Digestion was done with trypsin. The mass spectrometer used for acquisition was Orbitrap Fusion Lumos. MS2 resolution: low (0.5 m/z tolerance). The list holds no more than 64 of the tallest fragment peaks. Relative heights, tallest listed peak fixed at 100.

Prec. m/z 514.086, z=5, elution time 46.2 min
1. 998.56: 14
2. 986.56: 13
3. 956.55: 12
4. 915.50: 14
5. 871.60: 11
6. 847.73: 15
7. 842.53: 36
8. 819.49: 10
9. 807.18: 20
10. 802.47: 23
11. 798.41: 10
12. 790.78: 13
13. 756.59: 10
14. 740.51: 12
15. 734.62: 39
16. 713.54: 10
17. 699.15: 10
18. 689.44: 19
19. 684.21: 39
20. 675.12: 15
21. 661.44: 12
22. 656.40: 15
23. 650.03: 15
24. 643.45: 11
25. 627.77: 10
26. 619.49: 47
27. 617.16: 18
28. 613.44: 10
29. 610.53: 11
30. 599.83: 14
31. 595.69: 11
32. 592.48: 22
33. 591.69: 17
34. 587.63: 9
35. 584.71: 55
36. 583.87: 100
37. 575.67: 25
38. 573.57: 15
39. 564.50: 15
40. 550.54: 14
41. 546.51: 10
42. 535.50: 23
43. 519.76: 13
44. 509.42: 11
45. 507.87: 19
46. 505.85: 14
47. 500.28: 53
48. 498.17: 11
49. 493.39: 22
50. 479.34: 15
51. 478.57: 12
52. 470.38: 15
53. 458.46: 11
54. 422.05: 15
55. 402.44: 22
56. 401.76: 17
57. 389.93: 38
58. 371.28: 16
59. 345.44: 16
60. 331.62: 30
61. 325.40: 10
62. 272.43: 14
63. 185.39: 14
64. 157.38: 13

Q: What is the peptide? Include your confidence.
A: IAPEEHPVLLTEAPLNPKANREK
Confidence: 0.99

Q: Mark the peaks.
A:
583.87  y10++
619.49  y11++
684.21  y12++
734.62  y13++
842.53  y7
535.50  y9++
617.16  y5
847.73  y15++
550.54  b10++
986.56  b9
956.55  y8

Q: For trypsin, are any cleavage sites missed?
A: Missed after K18 and R21; count 2.